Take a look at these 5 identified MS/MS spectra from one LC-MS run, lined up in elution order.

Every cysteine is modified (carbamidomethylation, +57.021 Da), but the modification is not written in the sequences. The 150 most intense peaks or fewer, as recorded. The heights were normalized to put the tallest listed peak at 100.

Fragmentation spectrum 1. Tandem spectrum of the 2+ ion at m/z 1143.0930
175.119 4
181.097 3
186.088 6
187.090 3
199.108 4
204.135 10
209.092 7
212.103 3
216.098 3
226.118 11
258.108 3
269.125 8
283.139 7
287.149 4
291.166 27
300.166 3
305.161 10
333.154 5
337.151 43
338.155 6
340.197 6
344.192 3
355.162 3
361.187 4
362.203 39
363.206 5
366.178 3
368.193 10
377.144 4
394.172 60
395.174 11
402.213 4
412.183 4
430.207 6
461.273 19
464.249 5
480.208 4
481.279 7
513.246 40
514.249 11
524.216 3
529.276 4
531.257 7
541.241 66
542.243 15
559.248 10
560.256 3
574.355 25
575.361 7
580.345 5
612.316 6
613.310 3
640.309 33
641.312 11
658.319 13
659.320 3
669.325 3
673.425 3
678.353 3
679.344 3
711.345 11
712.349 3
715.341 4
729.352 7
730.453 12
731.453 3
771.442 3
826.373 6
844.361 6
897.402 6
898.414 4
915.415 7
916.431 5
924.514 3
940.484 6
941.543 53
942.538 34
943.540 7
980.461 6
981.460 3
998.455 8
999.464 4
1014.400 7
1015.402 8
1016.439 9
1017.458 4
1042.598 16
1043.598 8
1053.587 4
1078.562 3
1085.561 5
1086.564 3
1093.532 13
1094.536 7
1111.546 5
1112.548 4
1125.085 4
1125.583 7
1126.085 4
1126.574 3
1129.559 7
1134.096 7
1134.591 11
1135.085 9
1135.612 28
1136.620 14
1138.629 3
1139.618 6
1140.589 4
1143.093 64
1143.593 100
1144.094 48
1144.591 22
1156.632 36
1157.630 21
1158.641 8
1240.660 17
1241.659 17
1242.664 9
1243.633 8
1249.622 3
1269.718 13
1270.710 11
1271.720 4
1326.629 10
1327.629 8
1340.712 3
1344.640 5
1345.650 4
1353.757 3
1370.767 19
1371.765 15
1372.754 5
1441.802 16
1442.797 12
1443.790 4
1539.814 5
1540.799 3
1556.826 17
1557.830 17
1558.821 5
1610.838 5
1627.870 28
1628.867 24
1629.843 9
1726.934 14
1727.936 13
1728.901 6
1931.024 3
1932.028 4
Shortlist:
1. EPQGFVADATINTPNGVLVASGK [99%]
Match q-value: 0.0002; Residues whose order the peaks leave open: P2-Q3, P14-N15, G22-K23
Fragment assignments:
186.088 QG internal
199.108 a2
204.135 y2
209.092 b2-H2O
212.103 PN internal
216.098 NT internal
226.118 PQ internal
258.108 ADA internal
269.125 PNG internal
283.139 PQG internal
291.166 y3
333.154 QGF internal
337.151 b3-H2O
338.155 b3-H2O iso1
344.192 y4-H2O
355.162 b3
362.203 y4
363.206 y4 iso1
368.193 PNGV internal
394.172 b4-H2O
395.174 b4-H2O iso1
412.183 b4
430.207 PQGF internal
461.273 y5
481.279 PNGVL internal
529.276 PQGFV internal
531.257 a5
541.241 b5-H2O
542.243 b5-H2O iso1
559.248 b5
560.256 b5 iso1
574.355 y6
575.361 y6 iso1
580.345 PNGVLV internal
640.309 b6-H2O
641.312 b6-H2O iso1
658.319 b6
659.320 b6 iso1
673.425 y7
711.345 b7-H2O
712.349 b7-H2O iso1
729.352 b7
730.453 y8
731.453 y8 iso1
826.373 b8-H2O
897.402 b9-H2O
915.415 b9
924.514 y10-NH3
941.543 y10
942.538 y10 iso1
943.540 y10 iso2
998.455 b10-H2O
999.464 b10-H2O iso1
1042.598 y11
1043.598 y11 iso1
1078.562 y22^2
1111.546 b11-H2O
1112.548 b11-H2O iso1
1129.559 b11
1134.096 prec-H2O^2
1134.591 prec-NH3^2
1135.085 prec-NH3^2 iso1
1138.629 y12-H2O
1139.618 y12-NH3
1143.093 prec^2
1143.593 prec^2 iso1
1144.094 prec^2 iso2
1144.591 prec^2 iso3
1156.632 y12
1157.630 y12 iso1
1158.641 y12 iso2
1269.718 y13
1326.629 b13-H2O
1327.629 b13-H2O iso1
1344.640 b13
1345.650 b13 iso1
1370.767 y14
1371.765 y14 iso1
1441.802 y15
1442.797 y15 iso1
1443.790 y15 iso2
1539.814 y16-NH3
1556.826 y16
1557.830 y16 iso1
1558.821 y16 iso2
1610.838 y17-NH3
1627.870 y17
1628.867 y17 iso1
1726.934 y18
1727.936 y18 iso1
1931.024 y20
1932.028 y20 iso1

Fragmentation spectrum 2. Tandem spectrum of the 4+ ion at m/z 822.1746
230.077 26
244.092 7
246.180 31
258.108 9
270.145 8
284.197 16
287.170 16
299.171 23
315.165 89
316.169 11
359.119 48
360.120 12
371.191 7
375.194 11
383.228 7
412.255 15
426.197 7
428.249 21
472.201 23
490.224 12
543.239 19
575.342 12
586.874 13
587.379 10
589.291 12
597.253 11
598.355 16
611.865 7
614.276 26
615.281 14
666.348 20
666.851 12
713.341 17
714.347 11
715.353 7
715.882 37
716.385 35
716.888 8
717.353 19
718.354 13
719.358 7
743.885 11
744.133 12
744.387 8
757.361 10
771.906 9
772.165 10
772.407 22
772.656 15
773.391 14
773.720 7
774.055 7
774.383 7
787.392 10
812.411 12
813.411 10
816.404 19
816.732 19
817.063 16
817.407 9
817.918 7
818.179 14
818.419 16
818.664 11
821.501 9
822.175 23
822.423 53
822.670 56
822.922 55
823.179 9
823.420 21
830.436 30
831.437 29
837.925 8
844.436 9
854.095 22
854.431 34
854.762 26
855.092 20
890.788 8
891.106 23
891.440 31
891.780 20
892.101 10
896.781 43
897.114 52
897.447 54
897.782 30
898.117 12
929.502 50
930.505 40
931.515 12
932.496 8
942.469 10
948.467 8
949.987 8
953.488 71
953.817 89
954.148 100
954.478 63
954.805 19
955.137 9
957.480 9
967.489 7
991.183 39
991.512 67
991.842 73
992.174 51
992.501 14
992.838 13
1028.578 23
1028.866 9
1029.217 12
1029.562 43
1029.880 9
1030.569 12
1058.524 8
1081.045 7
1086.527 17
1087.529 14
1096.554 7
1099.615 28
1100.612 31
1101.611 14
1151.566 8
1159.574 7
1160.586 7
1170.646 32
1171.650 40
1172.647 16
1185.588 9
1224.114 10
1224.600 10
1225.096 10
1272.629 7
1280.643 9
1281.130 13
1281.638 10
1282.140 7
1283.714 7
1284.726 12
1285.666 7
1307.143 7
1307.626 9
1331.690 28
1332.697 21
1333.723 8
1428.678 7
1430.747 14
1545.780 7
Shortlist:
1. SNIIK[+42.0106]QLEQEQMKQDVPSFRPGDTVEVK [98%]
Residues whose order the peaks leave open: S1-N2, Q9-Q14, P17-R20, P21-D23, T24-E26, V27-K28
Fragment assignments:
246.180 y2
287.170 a3
315.165 b3
316.169 b3 iso1
371.191 QLE internal
412.255 IK[+42.0106]Q internal
428.249 b4
575.342 y5
598.355 b5
666.348 y12^2
666.851 y12^2 iso1
715.882 y13^2
716.385 y13^2 iso1
716.888 y13^2 iso2
771.906 y26^4
773.391 y14^2
816.404 y21^3
816.732 y21^3 iso1
817.063 y21^3 iso2
822.175 prec^4
822.423 prec^4 iso1
822.670 prec^4 iso2
822.922 prec^4 iso3
844.436 y8
854.095 y22^3
854.431 y22^3 iso1
854.762 y22^3 iso2
855.092 y22^3 iso3
896.781 y23^3
897.114 y23^3 iso1
897.447 y23^3 iso2
897.782 y23^3 iso3
953.488 y24^3
953.817 y24^3 iso1
954.148 y24^3 iso2
954.478 y24^3 iso3
991.183 y25^3
991.512 y25^3 iso1
991.842 y25^3 iso2
992.174 y25^3 iso3
1028.866 y26^3
1086.527 y19-H2O^2
1159.574 y20^2
1224.114 y21^2
1280.643 y22^2
1331.690 y12
1332.697 y12 iso1
1430.747 y13
1545.780 y14

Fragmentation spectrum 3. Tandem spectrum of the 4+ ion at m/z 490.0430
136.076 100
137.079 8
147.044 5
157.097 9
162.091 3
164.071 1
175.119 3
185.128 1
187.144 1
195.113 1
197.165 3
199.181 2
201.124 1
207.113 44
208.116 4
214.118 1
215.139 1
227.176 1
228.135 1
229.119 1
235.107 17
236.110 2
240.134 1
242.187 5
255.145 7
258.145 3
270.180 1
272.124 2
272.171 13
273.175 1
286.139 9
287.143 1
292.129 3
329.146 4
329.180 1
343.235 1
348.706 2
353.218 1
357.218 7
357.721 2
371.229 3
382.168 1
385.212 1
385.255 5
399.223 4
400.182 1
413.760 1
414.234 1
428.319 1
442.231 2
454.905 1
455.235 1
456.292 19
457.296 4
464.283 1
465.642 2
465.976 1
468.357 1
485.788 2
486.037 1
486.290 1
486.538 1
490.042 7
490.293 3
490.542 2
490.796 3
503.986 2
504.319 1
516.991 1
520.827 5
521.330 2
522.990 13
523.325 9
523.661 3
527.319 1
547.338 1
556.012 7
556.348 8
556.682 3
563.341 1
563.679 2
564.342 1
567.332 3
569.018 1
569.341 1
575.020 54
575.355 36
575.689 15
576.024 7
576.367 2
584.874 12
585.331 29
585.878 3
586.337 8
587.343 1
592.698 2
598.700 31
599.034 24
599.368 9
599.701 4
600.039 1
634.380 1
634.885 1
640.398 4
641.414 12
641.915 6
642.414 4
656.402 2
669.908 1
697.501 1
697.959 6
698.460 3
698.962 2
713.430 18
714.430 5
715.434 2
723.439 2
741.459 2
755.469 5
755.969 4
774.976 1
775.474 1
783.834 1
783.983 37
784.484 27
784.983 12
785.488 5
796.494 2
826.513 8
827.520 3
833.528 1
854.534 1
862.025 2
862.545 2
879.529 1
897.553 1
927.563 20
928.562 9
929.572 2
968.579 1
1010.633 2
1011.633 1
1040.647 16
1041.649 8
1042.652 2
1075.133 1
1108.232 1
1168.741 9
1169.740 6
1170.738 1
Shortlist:
1. YAGVGDIIKITIKEAIPR [99%]
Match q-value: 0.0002; Residues whose order the peaks leave open: none
Fragment assignments:
136.076 Imm-Y
137.079 Imm-Y iso1
157.097 GV internal
175.119 y1
185.128 AI internal
187.144 IT-CO internal
199.181 II-CO internal
201.124 DI-CO internal
207.113 a2
208.116 a2 iso1
214.118 GVG internal
215.139 IT internal
227.176 II internal
228.135 AGV internal
229.119 DI internal
235.107 b2
236.110 b2 iso1
240.134 KE-H2O internal
242.187 IK internal
255.145 y2-NH3
258.145 KE internal
272.124 VGD internal
272.171 y2
273.175 y2 iso1
286.139 GDI internal
287.143 GDI internal iso1
292.129 b3
329.146 GVGD internal
329.180 KEA internal
343.235 KIT internal
348.706 y6-NH3^2
353.218 IKE-H2O internal
357.218 y6^2
357.721 y6^2 iso1
371.229 IKE internal
385.255 y3
399.223 GDII internal
413.760 y7^2
456.292 y4
457.296 y4 iso1
464.283 y8^2
465.642 y12^3
465.976 y12^3 iso1
468.357 IIKI internal
485.788 prec-NH3^4
486.037 prec-NH3^4 iso1
486.290 prec-NH3^4 iso2
486.538 prec-NH3^4 iso3
490.042 prec^4
490.293 prec^4 iso1
490.542 prec^4 iso2
490.796 prec^4 iso3
503.986 y13^3
504.319 y13^3 iso1
520.827 y9^2
521.330 y9^2 iso1
522.990 y14^3
523.325 y14^3 iso1
523.661 y14^3 iso2
556.012 y15^3
556.348 y15^3 iso1
556.682 y15^3 iso2
575.020 y16^3
575.355 y16^3 iso1
575.689 y16^3 iso2
576.024 y16^3 iso3
584.874 y10^2
585.331 y5
586.337 y5 iso1
587.343 y5 iso2
598.700 y17^3
599.034 y17^3 iso1
599.368 y17^3 iso2
599.701 y17^3 iso3
641.414 y11^2
641.915 y11^2 iso1
642.414 y11^2 iso2
697.959 y12^2
698.460 y12^2 iso1
698.962 y12^2 iso2
713.430 y6
714.430 y6 iso1
715.434 y6 iso2
755.469 y13^2
755.969 y13^2 iso1
774.976 y14-H2O^2
775.474 y14-NH3^2
783.983 y14^2
784.484 y14^2 iso1
784.983 y14^2 iso2
785.488 y14^2 iso3
826.513 y7
827.520 y7 iso1
862.025 y16^2
897.553 y17^2
927.563 y8
928.562 y8 iso1
929.572 y8 iso2
1040.647 y9
1041.649 y9 iso1
1042.652 y9 iso2
1168.741 y10
1169.740 y10 iso1
1170.738 y10 iso2

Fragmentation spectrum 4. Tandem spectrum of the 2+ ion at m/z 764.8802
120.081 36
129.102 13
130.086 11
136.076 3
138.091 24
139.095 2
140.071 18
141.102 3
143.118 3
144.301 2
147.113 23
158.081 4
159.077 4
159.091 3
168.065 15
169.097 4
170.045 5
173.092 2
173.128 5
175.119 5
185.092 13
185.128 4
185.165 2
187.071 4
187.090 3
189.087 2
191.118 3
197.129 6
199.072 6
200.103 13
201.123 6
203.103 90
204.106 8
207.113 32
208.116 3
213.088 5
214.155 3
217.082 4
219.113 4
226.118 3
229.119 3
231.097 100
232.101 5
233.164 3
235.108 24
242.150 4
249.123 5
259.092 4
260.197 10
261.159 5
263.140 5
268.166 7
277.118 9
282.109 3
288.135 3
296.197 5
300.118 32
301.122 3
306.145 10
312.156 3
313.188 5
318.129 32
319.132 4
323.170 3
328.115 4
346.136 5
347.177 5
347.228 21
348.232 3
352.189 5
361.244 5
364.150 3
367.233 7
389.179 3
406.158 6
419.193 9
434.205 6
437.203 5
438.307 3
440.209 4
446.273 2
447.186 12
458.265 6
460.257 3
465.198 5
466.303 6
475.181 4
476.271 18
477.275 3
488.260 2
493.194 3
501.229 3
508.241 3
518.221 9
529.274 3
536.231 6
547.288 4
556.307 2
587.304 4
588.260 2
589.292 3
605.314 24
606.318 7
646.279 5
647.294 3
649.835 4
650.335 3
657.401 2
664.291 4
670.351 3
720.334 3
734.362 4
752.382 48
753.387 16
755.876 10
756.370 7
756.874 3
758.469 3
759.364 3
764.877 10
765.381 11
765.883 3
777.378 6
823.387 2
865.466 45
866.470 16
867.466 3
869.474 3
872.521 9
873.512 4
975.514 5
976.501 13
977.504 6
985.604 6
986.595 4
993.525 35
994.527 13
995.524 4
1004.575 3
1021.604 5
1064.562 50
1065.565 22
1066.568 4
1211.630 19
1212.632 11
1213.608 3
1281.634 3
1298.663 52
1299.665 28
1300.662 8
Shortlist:
1. TESFAQLFEESLK [99%]
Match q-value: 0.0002; Residues whose order the peaks leave open: T1-E2
Fragment assignments:
120.081 Imm-F
129.102 y1-H2O
130.086 y1-NH3
147.113 y1
173.128 SL-CO internal
189.087 ES-CO internal
191.118 FA-CO internal
199.072 ES-H2O internal
200.103 AQ internal
201.123 SL internal
203.103 a2
204.106 a2 iso1
207.113 SF-CO internal
208.116 SF-CO internal iso1
213.088 b2-H2O
214.155 QL-CO internal
217.082 ES internal
219.113 FA internal
231.097 b2
232.101 b2 iso1
233.164 LF-CO internal
235.108 SF internal
242.150 QL internal
249.123 FE-CO internal
259.092 EE internal
260.197 y2
261.159 LF internal
277.118 FE internal
288.135 SFA-H2O internal
300.118 b3-H2O
301.122 b3-H2O iso1
306.145 SFA internal
313.188 AQL internal
318.129 b3
319.132 b3 iso1
347.228 y3
348.232 y3 iso1
364.150 ESF internal
406.158 FEE internal
434.205 SFAQ internal
437.203 a4
447.186 b4-H2O
458.265 y4-H2O
460.257 FAQL internal
465.198 b4
476.271 y4
477.275 y4 iso1
488.260 y8-H2O^2
493.194 FEES internal
508.241 a5
518.221 b5-H2O
536.231 b5
587.304 y5-H2O
605.314 y5
606.318 y5 iso1
646.279 b6-H2O
649.835 y11^2
650.335 y11^2 iso1
664.291 b6
752.382 y6
753.387 y6 iso1
755.876 prec-H2O^2
759.364 b7-H2O
764.877 prec^2
765.381 prec^2 iso1
765.883 prec^2 iso2
777.378 b7
865.466 y7
866.470 y7 iso1
867.466 y7 iso2
975.514 y8-H2O
976.501 y8-NH3
977.504 y8-NH3 iso1
993.525 y8
994.527 y8 iso1
995.524 y8 iso2
1064.562 y9
1065.565 y9 iso1
1066.568 y9 iso2
1211.630 y10
1212.632 y10 iso1
1281.634 y11-NH3
1298.663 y11
1299.665 y11 iso1
1300.662 y11 iso2

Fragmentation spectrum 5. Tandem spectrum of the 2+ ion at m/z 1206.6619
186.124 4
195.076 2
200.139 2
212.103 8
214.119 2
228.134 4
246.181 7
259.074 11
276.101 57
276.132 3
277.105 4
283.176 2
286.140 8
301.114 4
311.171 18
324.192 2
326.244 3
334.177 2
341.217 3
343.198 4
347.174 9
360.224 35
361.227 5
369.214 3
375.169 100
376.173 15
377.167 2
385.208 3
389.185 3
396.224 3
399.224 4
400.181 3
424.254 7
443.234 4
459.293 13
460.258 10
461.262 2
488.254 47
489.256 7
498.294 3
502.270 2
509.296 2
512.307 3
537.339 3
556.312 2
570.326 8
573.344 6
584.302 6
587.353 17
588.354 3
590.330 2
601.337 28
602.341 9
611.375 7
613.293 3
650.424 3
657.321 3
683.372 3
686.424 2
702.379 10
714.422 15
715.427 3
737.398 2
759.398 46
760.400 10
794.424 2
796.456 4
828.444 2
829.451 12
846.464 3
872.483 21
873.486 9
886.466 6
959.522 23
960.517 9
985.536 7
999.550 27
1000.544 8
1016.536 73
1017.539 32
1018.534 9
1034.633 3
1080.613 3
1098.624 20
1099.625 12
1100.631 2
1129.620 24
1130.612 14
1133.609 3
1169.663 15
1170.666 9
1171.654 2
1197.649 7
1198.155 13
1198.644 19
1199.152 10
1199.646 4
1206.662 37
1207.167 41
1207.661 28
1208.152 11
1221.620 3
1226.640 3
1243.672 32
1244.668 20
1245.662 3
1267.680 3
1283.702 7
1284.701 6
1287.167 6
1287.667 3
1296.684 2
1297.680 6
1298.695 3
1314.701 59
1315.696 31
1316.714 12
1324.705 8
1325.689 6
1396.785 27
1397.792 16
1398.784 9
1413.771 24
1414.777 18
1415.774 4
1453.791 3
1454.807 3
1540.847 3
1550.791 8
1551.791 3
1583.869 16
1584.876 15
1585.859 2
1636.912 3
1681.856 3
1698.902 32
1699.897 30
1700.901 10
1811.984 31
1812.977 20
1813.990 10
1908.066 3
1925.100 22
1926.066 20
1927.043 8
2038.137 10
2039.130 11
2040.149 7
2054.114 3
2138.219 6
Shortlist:
1. M[+15.9949]QVILLDK[+42.0106]VANLGSLGDQVNVK [99%]
Residues whose order the peaks leave open: M1-Q2
Fragment assignments:
186.124 VN-CO internal
200.139 QV-CO internal
212.103 b2-CH4SO
214.119 VN internal
228.134 QV internal
246.181 y2
259.074 b2-NH3
276.101 b2
277.105 b2 iso1
286.140 DK[+42.0106] internal
301.114 GDQ internal
311.171 b3-CH4SO
326.244 VIL internal
341.217 QVI internal
343.198 y3-NH3
347.174 a3
360.224 y3
361.227 y3 iso1
375.169 b3
376.173 b3 iso1
385.208 DK[+42.0106]V internal
399.224 LDK[+42.0106] internal
400.181 GDQV internal
424.254 b4-CH4SO
459.293 y4
460.258 a4
461.262 a4 iso1
488.254 b4
489.256 b4 iso1
498.294 LDK[+42.0106]V internal
512.307 LLDK[+42.0106] internal
537.339 b5-CH4SO
556.312 y11-H2O^2
570.326 y5-NH3
573.344 a5
587.353 y5
588.354 y5 iso1
601.337 b5
602.341 b5 iso1
650.424 b6-CH4SO
686.424 a6
702.379 y6
714.422 b6
715.427 b6 iso1
759.398 y7
760.400 y7 iso1
829.451 b7
872.483 y8
873.486 y8 iso1
959.522 y9
960.517 y9 iso1
999.550 b8
1016.536 y10
1017.539 y10 iso1
1018.534 y10 iso2
1080.613 b9-H2O
1098.624 b9
1099.625 b9 iso1
1100.631 b9 iso2
1129.620 y11
1133.609 b21^2
1169.663 b10
1170.666 b10 iso1
1197.649 prec-H2O^2
1198.155 prec-NH3^2
1206.662 prec^2
1207.167 prec^2 iso1
1207.661 prec^2 iso2
1208.152 prec^2 iso3
1226.640 y12-NH3
1243.672 y12
1244.668 y12 iso1
1245.662 y12 iso2
1283.702 b11
1284.701 b11 iso1
1296.684 y13-H2O
1297.680 y13-NH3
1298.695 y13-NH3 iso1
1314.701 y13
1315.696 y13 iso1
1396.785 b12
1397.792 b12 iso1
1398.784 b12 iso2
1413.771 y14
1414.777 y14 iso1
1415.774 y14 iso2
1540.847 b14
1583.869 y15
1584.876 y15 iso1
1636.912 b15-NH3
1698.902 y16
1699.897 y16 iso1
1700.901 y16 iso2
1811.984 y17
1812.977 y17 iso1
1813.990 y17 iso2
2038.137 y19
2039.130 y19 iso1
2040.149 y19 iso2

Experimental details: Digestion enzyme: trypsin. Fragmentation mode: HCD.